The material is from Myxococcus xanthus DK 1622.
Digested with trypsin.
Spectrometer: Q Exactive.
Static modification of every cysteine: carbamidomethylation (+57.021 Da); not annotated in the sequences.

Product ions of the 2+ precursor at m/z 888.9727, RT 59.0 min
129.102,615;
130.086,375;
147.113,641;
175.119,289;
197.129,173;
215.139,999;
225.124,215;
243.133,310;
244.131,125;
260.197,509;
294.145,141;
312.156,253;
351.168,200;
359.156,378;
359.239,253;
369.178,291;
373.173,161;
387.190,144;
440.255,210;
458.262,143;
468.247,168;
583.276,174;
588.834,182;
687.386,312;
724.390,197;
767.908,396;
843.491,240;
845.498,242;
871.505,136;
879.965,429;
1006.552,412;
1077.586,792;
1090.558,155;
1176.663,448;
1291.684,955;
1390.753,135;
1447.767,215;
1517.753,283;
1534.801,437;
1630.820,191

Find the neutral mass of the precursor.
It comes to 1775.931 Da, via (m/z − 1.00728) × 2.

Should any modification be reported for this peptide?
No.

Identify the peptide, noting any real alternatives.
ELSGVDVAYRPCGILK
Assignment confidence: near certain, 99%

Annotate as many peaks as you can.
[(129.102, "y1-H2O"), (130.086, "y1-NH3"), (147.113, "y1"), (215.139, "a2"), (225.124, "b2-H2O"), (243.133, "b2"), (244.131, "internal-SGV"), (260.197, "y2"), (312.156, "b3-H2O"), (359.156, "internal-SGVD"), (369.178, "b4-H2O"), (387.190, "b4"), (468.247, "b5-H2O"), (583.276, "b6-H2O"), (588.834, "y10^2"), (687.386, "y6"), (724.390, "y13^2"), (767.908, "y14^2"), (843.491, "y7"), (879.965, "precursor-H2O^2"), (1006.552, "y8"), (1077.586, "y9"), (1090.558, "b10"), (1176.663, "y10"), (1291.684, "y11"), (1390.753, "y12"), (1447.767, "y13"), (1517.753, "b14"), (1534.801, "y14"), (1630.820, "b15")]

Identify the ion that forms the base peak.
m/z: 215.139 | Ion: a2 | Description: the first 2 residues (EL), charge 1+, minus CO

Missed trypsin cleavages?
None were missed.

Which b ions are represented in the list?
b2, b4, b10, b14 and b15.

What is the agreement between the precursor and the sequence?
A theoretical m/z of 888.9693 puts the error at +3.8 ppm.